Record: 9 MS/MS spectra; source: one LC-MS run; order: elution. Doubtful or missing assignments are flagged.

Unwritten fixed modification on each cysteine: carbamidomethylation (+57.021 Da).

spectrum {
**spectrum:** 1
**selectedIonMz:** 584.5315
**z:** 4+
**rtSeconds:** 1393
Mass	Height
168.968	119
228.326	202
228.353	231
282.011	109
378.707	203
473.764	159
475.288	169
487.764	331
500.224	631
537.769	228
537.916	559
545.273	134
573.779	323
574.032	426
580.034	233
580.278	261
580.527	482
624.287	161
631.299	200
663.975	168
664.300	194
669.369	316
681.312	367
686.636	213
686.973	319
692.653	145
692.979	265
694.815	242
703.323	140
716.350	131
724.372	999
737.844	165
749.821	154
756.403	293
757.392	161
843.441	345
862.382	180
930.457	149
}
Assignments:
* 378.707 = y7(2+)
* 475.288 = y4
* 487.764 = b8(2+)
* 500.224 = y15(3+)
* 537.769 = y11(2+)
* 537.916 = y16(3+)
* 545.273 = b9(2+)
* 573.779 = b10(2+)
* 580.034 = precursor-18(4+)
* 580.278 = precursor-17(4+)
* 580.527 = precursor-17(4+) M+1
* 631.299 = b11(2+)
* 669.369 = y6
* 681.312 = y14(2+)
* 692.653 = b20(3+)
* 694.815 = b13-17(2+)
* 703.323 = b13(2+)
* 724.372 = b6
* 737.844 = b14-18(2+)
* 749.821 = y15(2+)
* 756.403 = y7
* 843.441 = y8
* 862.382 = b17(2+)
* 930.457 = y9
Peptide: [+43.0058]-KRPPSDIHDGDGSSSSGHQSLK
Conf.: tentative, 50%
Not ruled out: K[+43.0058]RPPSDIHDGDGSSSSGHQSLK [speculative, 35%]
The doubt is over which residue is modified.
Taxon: Mus musculus; Neutral mass: 2334.097 Da

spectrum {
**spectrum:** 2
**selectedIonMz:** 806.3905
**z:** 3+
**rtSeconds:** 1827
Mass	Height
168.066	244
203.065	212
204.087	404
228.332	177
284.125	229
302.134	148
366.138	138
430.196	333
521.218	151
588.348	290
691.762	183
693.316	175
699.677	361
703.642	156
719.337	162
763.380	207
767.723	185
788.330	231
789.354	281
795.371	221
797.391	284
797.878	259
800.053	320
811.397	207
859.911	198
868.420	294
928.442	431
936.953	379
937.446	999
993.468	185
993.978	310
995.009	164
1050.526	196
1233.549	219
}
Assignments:
* 203.065 = b2
* 284.125 = b3-18
* 302.134 = b3
* 430.196 = b4
* 588.348 = y6
* 795.371 = b7
* 800.053 = precursor-17(3+)
* 859.911 = y16-17(2+)
* 868.420 = y16(2+)
* 928.442 = y17-17(2+)
* 936.953 = y17(2+)
* 937.446 = y17(2+) M+1
Peptide: DSVQIHDTTGKDCQEIANKGAK picked at isotope +2
Conf.: good, 85%
Taxon: Mus musculus; Neutral mass: 2416.150 Da (M+2 peak)

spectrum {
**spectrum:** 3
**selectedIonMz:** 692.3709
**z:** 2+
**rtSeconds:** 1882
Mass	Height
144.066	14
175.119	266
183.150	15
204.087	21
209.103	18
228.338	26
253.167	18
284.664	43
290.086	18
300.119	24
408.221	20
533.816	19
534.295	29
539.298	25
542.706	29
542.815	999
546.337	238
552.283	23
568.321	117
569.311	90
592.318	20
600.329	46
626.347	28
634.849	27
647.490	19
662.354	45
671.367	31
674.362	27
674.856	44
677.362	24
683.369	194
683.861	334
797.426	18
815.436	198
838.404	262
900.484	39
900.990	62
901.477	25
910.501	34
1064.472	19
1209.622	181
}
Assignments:
* 175.119 = y1
* 300.119 = b3
* 408.221 = y8(2+)
* 542.815 = y10(2+)
* 546.337 = y5
* 552.283 = b5-17
* 600.329 = y11(2+)
* 683.369 = precursor-18(2+)
* 683.861 = precursor-17(2+)
* 797.426 = y8-18
* 815.436 = y8
* 838.404 = b8
* 1209.622 = b12
Peptide: PSDLRPGDVSGKR
Conf.: good, 85%
Taxon: Mus musculus; Neutral mass: 1382.727 Da

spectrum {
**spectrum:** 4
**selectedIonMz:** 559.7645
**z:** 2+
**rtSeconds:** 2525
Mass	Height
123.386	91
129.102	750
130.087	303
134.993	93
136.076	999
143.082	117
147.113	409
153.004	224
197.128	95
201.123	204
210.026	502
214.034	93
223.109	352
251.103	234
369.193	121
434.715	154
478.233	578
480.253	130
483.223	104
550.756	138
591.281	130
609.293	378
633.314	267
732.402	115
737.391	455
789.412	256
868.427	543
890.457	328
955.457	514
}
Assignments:
* 129.102 = y1-18
* 130.087 = y1-17
* 136.076 = imm(Y)
* 147.113 = y1
* 223.109 = a2
* 251.103 = b2
* 369.193 = y6(2+)
* 434.715 = y7(2+)
* 478.233 = y8(2+)
* 480.253 = y4
* 550.756 = precursor-18(2+)
* 591.281 = y5-18
* 609.293 = y5
* 737.391 = y6
* 868.427 = y7
* 955.457 = y8
Peptide: YSMKETTMK
Conf.: firm, 99%
Taxon: Mus musculus; Neutral mass: 1117.514 Da

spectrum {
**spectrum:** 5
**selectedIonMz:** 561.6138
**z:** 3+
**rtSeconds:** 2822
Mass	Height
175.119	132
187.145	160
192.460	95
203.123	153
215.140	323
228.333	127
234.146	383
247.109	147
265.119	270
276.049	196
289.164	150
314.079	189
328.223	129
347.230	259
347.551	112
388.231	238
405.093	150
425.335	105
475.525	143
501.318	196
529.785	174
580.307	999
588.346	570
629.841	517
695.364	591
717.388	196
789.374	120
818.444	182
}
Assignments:
* 175.119 = y1
* 187.145 = internal TI-28
* 215.140 = internal TI
* 265.119 = a2
* 529.785 = y9(2+)
* 580.307 = y10(2+)
* 629.841 = y11(2+)
* 695.364 = y12(2+)
* 789.374 = y7
Peptide: EYMVTIRPTEASER picked at isotope +1
Conf.: good, 90%
Taxon: Mus musculus; Neutral mass: 1681.820 Da (M+1 peak)

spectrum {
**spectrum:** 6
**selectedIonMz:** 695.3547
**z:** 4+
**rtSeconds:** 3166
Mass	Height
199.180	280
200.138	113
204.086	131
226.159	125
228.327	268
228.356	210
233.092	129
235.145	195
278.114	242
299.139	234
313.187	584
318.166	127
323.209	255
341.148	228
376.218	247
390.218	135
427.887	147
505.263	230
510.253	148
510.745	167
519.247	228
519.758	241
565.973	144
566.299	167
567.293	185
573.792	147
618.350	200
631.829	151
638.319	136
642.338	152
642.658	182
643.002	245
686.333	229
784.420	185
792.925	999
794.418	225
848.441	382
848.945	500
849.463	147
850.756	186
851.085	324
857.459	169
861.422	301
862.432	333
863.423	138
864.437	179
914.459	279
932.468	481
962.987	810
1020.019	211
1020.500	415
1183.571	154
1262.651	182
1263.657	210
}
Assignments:
* 313.187 = b3
* 323.209 = internal PPK
* 341.148 = internal PDQ
* 631.829 = y12(2+)
* 642.338 = y18(3+)
* 784.420 = y15-17(2+)
* 792.925 = y15(2+)
* 848.441 = b23(3+)
* 864.437 = y8
* 914.459 = y17(2+)
* 932.468 = b8-17
* 962.987 = y18(2+)
* 1020.019 = y19(2+)
* 1262.651 = y12
* 1263.657 = y12 M+1
Peptide: AIQVYYNPDQPPKPGMIDSATQKSK picked at isotope +2
Conf.: fair, 80%
Not ruled out: AIQVYYN[+0.9840]PDQPPKPGMIDSATQKSK picked at isotope +1 [speculative, 10%]
Deamidation and a 13C precursor both add about 1 Da.
Taxon: Mus musculus; Neutral mass: 2777.390 Da (M+2 peak)

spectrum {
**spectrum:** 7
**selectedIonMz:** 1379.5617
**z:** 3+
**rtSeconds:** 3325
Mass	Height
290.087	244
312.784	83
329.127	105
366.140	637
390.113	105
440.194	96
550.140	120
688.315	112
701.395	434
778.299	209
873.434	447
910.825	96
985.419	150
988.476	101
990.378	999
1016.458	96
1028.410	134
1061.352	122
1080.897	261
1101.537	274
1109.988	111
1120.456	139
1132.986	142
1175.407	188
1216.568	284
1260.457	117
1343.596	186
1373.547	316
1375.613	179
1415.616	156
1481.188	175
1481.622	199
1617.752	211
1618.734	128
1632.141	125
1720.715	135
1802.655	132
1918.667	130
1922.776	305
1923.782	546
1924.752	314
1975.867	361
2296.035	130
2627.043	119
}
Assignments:
* 390.113 = b3
* 550.140 = b4
* 701.395 = y6
* 873.434 = y8
* 988.476 = y9
* 1061.352 = b8
* 1080.897 = b18(2+)
* 1101.537 = y10
* 1109.988 = y21(2+)
* 1175.407 = b9
* 1216.568 = y11
* 1373.547 = precursor-17(3+)
* 1617.752 = y15
* 1632.141 = b29(2+)
* 1802.655 = b15
* 1975.867 = y19
Peptide: CDNCPYNHNPDQADTDKN[+0.9840]GEGDACAVDIDGDGILNER picked at isotope +1
Conf.: good, 85%
Taxon: Mus musculus; Neutral mass: 4135.663 Da (M+1 peak)

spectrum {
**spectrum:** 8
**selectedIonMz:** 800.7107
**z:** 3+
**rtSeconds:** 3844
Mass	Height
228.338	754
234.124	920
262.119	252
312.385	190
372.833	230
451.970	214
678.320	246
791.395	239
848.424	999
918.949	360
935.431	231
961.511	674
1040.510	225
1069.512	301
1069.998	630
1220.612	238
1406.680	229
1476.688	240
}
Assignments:
* 234.124 = a2
* 262.119 = b2
* 678.320 = y6
* 791.395 = y7
* 848.424 = y8
* 918.949 = y17(2+)
* 961.511 = y9
* 1069.512 = y20(2+)
* 1069.998 = b20(2+)
* 1220.612 = y11
Peptide: NFDDATMKAGQCVIGLQMGTNK picked at isotope +1
Conf.: good, 90%
Taxon: Mus musculus; Neutral mass: 2399.110 Da (M+1 peak)

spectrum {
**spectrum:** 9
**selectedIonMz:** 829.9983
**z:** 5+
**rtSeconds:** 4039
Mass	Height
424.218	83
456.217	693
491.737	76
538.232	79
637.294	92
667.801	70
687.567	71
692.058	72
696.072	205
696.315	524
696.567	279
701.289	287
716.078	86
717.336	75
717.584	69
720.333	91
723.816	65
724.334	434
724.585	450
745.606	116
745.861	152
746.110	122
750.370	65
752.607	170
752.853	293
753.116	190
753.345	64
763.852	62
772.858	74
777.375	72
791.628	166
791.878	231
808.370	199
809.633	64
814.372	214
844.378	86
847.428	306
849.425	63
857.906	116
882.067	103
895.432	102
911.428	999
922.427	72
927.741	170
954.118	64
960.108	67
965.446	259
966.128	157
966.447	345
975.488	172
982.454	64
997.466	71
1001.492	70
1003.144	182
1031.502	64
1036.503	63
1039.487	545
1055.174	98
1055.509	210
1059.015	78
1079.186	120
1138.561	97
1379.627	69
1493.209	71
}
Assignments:
* 424.218 = y7-64(2+)
* 456.217 = y7(2+)
* 491.737 = y8(2+)
* 538.232 = y4
* 637.294 = y5-64
* 696.315 = b6
* 701.289 = y5
* 763.852 = b14-18(2+)
* 772.858 = b14(2+)
* 777.375 = y21(3+)
* 808.370 = b15(2+)
* 814.372 = y6
* 847.428 = y7-64
* 857.906 = b16(2+)
* 911.428 = y7
* 927.741 = b26(3+)
* 965.446 = b27(3+)
* 975.488 = y27(3+)
* 982.454 = y8
* 1001.492 = y18(2+)
* 1003.144 = b28(3+)
* 1039.487 = y9
* 1055.174 = b30(3+)
* 1055.509 = b30(3+) M+1
* 1138.561 = y10
Peptide: LHGEQMASYFGHSVAVTDVNGDGRHDLLVGAPLYM[+15.9949]ESR picked at isotope +1
Conf.: tentative, 50%
Not ruled out: LHGEQMASYFGHSVAVTDVN[+0.9840]GDGRHDLLVGAPLYM[+15.9949]ESR [tentative, 40%]
Deamidation and a 13C precursor both add about 1 Da.
Taxon: Mus musculus; Neutral mass: 4144.955 Da (M+1 peak)

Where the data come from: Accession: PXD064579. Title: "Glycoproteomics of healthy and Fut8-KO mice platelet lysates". The biological material was derived from Mus musculus. The study checks by N-glycoproteomics whether knocking out Fut8, the enzyme that adds core fucose, removes core fucosylation from mouse platelet proteins. Platelet lysates from healthy wild-type mice (n = 3) and Fut8 knockout mice (n = 3) were compared. The sample: material: platelet lysate; extract: HILIC glycopeptide enrichment of tryptic peptides. The protease used was trypsin. The spectra come from Orbitrap Exploris 480, and fragmentation was by HCD.